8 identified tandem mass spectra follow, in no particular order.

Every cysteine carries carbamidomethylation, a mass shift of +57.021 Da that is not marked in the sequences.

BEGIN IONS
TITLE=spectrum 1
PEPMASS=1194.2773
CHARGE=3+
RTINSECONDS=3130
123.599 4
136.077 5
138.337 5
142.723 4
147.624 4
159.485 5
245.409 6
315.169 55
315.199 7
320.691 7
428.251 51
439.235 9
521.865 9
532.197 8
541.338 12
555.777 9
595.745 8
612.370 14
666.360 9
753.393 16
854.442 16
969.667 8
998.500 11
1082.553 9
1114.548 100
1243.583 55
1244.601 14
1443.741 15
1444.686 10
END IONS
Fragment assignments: y9 (1114.548), y10 (1243.583), b3 (315.169), b4 (428.251), y7 (854.442), y6 (753.393), b6 (612.370), b5 (541.338), y5 (666.360), y3 (439.235), Imm-Y (136.077)
Top hit: NSLLIAPMPTASTAQILGNNESIEPYTSNIYTR at M+1 (confidence 85%); or something else (confidence 15%)
Formula: C156H251N41O53S | From protein: Ribonucleoside-diphosphate reductase large subunit (RRM1, P23921) | Location: 595-627 | Measured neutral mass: 3579.810 Da (M+1 peak)

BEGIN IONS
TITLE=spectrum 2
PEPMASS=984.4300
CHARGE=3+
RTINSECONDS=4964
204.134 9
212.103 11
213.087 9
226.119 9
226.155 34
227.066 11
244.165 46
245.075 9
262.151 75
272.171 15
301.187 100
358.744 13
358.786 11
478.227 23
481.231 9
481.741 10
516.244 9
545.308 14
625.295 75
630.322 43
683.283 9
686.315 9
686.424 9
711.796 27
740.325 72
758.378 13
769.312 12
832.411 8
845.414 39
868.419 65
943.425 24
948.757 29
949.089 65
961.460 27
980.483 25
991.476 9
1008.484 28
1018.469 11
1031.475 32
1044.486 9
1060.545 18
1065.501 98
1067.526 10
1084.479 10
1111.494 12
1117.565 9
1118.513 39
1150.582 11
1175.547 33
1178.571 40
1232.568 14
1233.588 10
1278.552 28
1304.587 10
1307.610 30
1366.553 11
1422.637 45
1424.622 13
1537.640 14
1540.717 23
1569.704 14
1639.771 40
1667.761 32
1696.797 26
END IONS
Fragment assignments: y2 (262.151), y5 (625.295), y6 (740.325), y7 (868.419), y9 (1118.513), y8 (1031.475), y10 (1278.552), y12++ (711.796), y4 (478.227), b15-NH3 (1569.704), y13 (1537.640), y13++ (769.312), y8++ (516.244), y11++ (683.283)
Top hit: [Acetyl]-QPAIMPGQSYGLEDGSCSYKDFSESR (confidence 90%)
Formula: C125H187N33O46S2 | From protein: Heterogeneous nuclear ribonucleoprotein L (HNRNPL, P14866) | Location: 456-481 | Measured neutral mass: 2950.268 Da

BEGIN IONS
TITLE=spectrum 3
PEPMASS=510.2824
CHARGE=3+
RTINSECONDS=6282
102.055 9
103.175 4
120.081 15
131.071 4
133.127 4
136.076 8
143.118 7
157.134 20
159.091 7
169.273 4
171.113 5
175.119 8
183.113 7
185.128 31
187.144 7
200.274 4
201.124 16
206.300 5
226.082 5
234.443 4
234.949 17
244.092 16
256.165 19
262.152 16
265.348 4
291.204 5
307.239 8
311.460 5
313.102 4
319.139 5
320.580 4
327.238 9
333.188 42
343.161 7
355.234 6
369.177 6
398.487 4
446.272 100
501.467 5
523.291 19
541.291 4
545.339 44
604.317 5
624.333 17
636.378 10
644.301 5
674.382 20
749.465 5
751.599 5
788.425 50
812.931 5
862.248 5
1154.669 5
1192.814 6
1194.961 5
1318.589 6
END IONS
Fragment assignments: y4 (446.272), y7 (788.425), y5 (545.339), y3 (333.188), b2 (185.128), a2 (157.134), y6 (674.382), b3 (256.165), b6-H2O (523.291), b7-H2O (624.333), y2 (262.152), internal NQ[Deamidated] (244.092), internal TV (201.124), a4 (327.238), y1 (175.119), internal AV-CO (143.118), internal VNQ[Deamidated] (343.161), internal TV-H2O (183.113), b4 (355.234), internal AV (171.113)
Top hit: LAAVDATVNQ[Deamidated]VLASR (confidence 95%)
Formula: C65H113N19O23 | From protein: Protein disulfide-isomerase A6 (PDIA6, Q15084) | Location: 217-231 | Measured neutral mass: 1527.825 Da

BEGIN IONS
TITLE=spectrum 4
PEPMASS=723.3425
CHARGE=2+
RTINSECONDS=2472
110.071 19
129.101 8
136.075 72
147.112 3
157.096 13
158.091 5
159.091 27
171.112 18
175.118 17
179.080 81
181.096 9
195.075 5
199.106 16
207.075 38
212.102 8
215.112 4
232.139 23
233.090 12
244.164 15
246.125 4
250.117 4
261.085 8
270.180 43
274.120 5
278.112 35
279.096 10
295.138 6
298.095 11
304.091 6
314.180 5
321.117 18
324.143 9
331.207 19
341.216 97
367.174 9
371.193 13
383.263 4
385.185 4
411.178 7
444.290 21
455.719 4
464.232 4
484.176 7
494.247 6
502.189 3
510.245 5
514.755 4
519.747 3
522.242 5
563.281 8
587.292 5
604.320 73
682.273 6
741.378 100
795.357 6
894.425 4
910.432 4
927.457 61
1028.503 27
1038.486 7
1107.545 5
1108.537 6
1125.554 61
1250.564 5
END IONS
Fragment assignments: y6 (741.378), a1 (179.080), y5 (604.320), Imm-Y (136.075), y9 (1125.554), y7 (927.457), internal IVG (270.180), b1 (207.075), y8 (1028.503), Imm-W (159.091), y2 (232.139), y4 (444.290), y3 (331.207), Imm-H (110.071), internal PT-CO (171.112), b2 (321.117), y1 (175.118), internal PT (199.106), internal VG (157.096), y6++ (371.193), internal HC (298.095), internal WH (324.143), internal PTW-H2O (367.174), internal PT-H2O (181.096), internal VG-CO (129.101), y9++ (563.281), internal NP (212.102), internal HCI (411.178), internal WHC (484.176), internal PTWHC (682.273), internal PTWHCI (795.357), b2-NH3 (304.091), y9-NH3 (1108.537), internal PTWH (522.242), y3-NH3 (314.180), internal HCIV (510.245), internal CI (274.120), y1-NH3 (158.091), y5-NH3 (587.292), y9-H2O (1107.545), internal PTW (385.185), y2-NH3 (215.112), y7-NH3++ (455.719), y7-NH3 (910.432), internal CI-CO (246.125), y8++ (514.755), y7++ (464.232), b4-NH3 (502.189)
Top hit: [Carbamyl]-YNPTWHCIVGR (confidence 99%)
Formula: C64H92N20O17S | Measured neutral mass: 1444.670 Da

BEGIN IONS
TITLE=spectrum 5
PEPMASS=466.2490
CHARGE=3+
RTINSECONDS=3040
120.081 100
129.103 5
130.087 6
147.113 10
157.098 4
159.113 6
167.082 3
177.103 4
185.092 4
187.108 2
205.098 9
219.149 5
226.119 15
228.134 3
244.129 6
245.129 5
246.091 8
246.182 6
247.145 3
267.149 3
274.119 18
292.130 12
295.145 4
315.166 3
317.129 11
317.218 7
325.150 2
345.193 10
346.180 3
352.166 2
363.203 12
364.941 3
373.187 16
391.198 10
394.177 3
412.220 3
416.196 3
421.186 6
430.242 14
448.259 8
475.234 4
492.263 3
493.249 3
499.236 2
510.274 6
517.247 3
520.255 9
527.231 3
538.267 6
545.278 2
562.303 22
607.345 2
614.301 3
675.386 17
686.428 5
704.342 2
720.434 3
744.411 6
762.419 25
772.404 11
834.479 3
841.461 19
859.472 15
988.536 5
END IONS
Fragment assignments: Imm-F (120.081), y7 (762.419), y5 (562.303), y8-H2O (841.461), b3-H2O (274.119), y6 (675.386), b4-H2O (373.187), y8 (859.472), internal GSV-H2O (226.119), y8++ (430.242), b3 (292.130), a4 (363.203), internal NMA (317.129), b4 (391.198), y1 (147.113), b5-H2O (520.255), b2 (205.098), internal NM (246.091), y4 (448.259), y3 (317.218), internal GSV (244.129), y3++ (159.113), b5 (538.267), y2 (246.182), a5 (510.274), y1-NH3 (130.087), y7-H2O (744.411), internal FP (245.129), y1-H2O (129.103), internal VF-CO (219.149), y9-H2O (988.536), a2 (177.103), internal PS (185.092), internal PS-CO (157.098), internal PSLN (412.220), internal NMAV (416.196), internal VF (247.145), internal SLN (315.166), internal PS-H2O (167.082), internal PSLNMA (614.301), internal LN (228.134), b7-H2O (704.342), y5-NH3 (545.278), internal SV (187.108)
Top hit: FGSVFPSLNMAVK (confidence 99%)
Formula: C65H101N15O17S | From protein: Bridging integrator 3 (BIN3, Q9NQY0) | Location: 114-126 | Measured neutral mass: 1395.725 Da

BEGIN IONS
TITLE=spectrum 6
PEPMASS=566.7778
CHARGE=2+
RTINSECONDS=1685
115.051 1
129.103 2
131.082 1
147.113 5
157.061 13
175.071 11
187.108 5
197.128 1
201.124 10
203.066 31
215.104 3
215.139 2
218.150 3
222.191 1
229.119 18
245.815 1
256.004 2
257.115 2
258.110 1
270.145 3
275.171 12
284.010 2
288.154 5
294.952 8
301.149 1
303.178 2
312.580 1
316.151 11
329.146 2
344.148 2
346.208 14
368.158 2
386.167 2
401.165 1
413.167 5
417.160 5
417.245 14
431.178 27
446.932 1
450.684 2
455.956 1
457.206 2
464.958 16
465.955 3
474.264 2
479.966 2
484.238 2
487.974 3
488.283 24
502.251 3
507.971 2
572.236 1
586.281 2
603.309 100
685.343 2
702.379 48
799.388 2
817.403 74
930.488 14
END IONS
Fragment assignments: y7 (603.309), y9 (817.403), y8 (702.379), b2 (203.066), b4 (431.178), y6 (488.283), internal DI (229.119), y5 (417.245), y4 (346.208), y10 (930.488), y3 (275.171), a2 (175.071), b3 (316.151), y2-NH3 (201.124), b4-H2O (413.167), internal DV-CO (187.108), y1 (147.113), a3 (288.154), y2 (218.150), internal DV (215.104), y1-H2O (129.103), internal N[Deamidated]AAA (329.146), internal DID (344.148), y9-H2O (799.388), y7-NH3 (586.281), internal DVN[Deamidated]A (401.165), internal N[Deamidated]AA (258.110)
Top hit: SDIDVN[Deamidated]AAAGAK (confidence 99%)
Formula: C46H77N13O20 | From protein: CLIP-associating protein 2 (CLASP2, O75122) | Location: 370-381 | Measured neutral mass: 1131.541 Da

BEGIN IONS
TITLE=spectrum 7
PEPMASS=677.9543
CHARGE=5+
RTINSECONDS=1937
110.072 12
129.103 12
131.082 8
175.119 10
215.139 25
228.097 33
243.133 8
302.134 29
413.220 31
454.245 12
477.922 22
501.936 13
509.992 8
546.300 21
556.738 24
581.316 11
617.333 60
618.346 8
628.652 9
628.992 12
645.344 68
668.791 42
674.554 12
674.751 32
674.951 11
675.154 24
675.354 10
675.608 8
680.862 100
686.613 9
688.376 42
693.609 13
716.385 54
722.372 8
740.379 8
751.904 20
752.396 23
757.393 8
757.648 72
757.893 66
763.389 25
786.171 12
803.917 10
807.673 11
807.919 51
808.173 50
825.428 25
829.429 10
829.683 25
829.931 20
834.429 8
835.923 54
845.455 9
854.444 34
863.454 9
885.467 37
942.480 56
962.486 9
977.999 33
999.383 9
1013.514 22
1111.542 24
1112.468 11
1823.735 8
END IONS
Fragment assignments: y14++ (680.862), y13++ (645.344), y6 (617.333), b18++ (942.480), y15++ (716.385), b16++ (835.923), y7 (688.376), b17++ (885.467), b26+++ (854.444), b3-H2O (228.097), b19++ (977.999), p-NH3^5 M+1 (674.751), y8++ (413.220), y8 (825.428), p-NH3^5 M+3 (675.154), b20++ (1013.514), y15+++ (477.922), y5 (546.300), y16++ (751.904), Imm-H (110.072), b18+++ M+1 (628.992), y14+++ (454.245), p-NH3^5 (674.554), p-NH3^5 M+2 (674.951), y11++ (581.316), y1 (175.119), b18+++ (628.652), y9 (962.486), a2 (131.082)
Top hit: ASSLPGSLQRSRSDIDVNAAAGAKAHHAAGQSVR (confidence 90%)
Formula: C139H233N51O48 | From protein: CLIP-associating protein 2 (CLASP2, O75122) | Location: 358-391 | Measured neutral mass: 3384.735 Da

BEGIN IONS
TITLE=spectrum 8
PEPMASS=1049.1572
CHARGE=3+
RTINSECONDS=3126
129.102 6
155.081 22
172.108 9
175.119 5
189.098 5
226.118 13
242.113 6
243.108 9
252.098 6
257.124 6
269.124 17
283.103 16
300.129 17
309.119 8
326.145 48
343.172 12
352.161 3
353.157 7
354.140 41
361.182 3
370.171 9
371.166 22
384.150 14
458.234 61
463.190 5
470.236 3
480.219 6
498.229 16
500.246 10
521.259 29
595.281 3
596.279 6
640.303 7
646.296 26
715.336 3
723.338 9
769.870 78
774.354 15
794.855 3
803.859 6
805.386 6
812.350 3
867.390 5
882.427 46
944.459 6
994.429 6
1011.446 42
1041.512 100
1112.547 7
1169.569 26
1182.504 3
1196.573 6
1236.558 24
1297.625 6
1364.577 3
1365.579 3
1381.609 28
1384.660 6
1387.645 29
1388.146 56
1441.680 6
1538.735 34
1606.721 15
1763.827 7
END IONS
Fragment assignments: y10 (1041.512), y16++ (769.870), y4 (458.234), y31++ M+1 (1388.146), y19++ (882.427), b5-NH3 (354.140), y16 (1538.735), y31++ (1387.645), y10++ (521.259), b17 (1381.609), y6 (646.296), y12 (1169.569), internal PG (155.081), b5 (371.166), b4 (300.129), internal PGN (269.124), b4-NH3 (283.103), internal PGSQGA (498.229), y7 (774.354), b20 (1606.721), internal PGND (384.150), internal GAP (226.118), y3-H2O (343.172), b3 (243.108), internal PGSQ (370.171), b5-H2O (353.157), y11 (1112.547), internal PGS (242.113), y13 (1297.625), y15 (1441.680), b20++ (803.859), y14 (1384.660), y17++ (805.386), internal QGA (257.124), y9 (944.459), y1 (175.119), b20-H2O++ (794.855), b17-NH3 M+1 (1365.579), y3 (361.182), b14 (1182.504), b17-NH3 (1364.577)
Top hit: GANGAPGNDGAKGDAGAPGAPGSQGAPGLQGMPGER at M+1 (confidence 90%)
Formula: C127H202N44O48S | From protein: Collagen alpha-1(I) chain (COL1A1, P02452) | Location: 698-733 | Measured neutral mass: 3144.450 Da (M+1 peak)

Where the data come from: The sample was prepared from Homo sapiens. The protease here was trypsin. Fragmented by HCD.